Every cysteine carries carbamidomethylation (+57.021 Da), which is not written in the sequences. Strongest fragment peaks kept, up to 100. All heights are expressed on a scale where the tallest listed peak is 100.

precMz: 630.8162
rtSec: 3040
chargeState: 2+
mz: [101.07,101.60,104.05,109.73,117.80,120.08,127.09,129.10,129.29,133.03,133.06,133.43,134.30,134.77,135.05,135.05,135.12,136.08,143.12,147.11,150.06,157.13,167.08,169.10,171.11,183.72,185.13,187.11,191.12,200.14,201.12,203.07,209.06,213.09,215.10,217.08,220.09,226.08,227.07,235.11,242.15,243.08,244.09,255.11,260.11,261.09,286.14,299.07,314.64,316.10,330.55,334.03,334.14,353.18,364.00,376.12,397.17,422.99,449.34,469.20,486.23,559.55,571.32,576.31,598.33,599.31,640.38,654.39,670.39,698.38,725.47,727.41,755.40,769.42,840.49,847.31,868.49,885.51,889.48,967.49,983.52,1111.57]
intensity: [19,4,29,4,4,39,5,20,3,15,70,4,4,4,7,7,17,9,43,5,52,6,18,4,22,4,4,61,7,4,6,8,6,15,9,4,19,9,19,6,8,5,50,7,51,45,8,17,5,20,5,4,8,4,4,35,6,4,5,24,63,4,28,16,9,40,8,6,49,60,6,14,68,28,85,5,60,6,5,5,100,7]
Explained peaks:
m/z 150.06: y1
m/z 215.10: b2
m/z 486.23: b4
m/z 599.31: b5
m/z 698.38: b6
m/z 755.40: b7
m/z 868.49: b8
m/z 983.52: b9
m/z 1111.57: b10
m/z 260.11: y2-H2O
m/z 261.09: y2-NH3
m/z 376.12: y3-NH3
m/z 469.20: b4-NH3
m/z 187.11: a2
m/z 571.32: a5
m/z 670.39: a6
m/z 727.41: a7
m/z 840.49: a8
m/z 143.12: int(GL-CO)
m/z 171.11: int(GL)
m/z 244.09: int(DQ)
m/z 286.14: int(GLD)
m/z 101.07: Q immonium
m/z 104.05: M immonium
Proposed sequence: DVDRIVGLDQM (very strong, 99%)
Mods: none
Molecular formula: C52H89N15O19S
Calculated mass: 1259.6180 Da
Precursor error: -0.1 ppm
Bonds covered: 8 of 10
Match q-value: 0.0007
Termini: one end was not made by the enzyme
Residues whose order the peaks leave open: D1-V2, D3-R4

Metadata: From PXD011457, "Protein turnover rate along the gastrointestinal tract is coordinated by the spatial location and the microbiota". Species of origin: Mus musculus. Conditions of this sample: treatment: germ-free. Cleaved with trypsin. These are HCD spectra.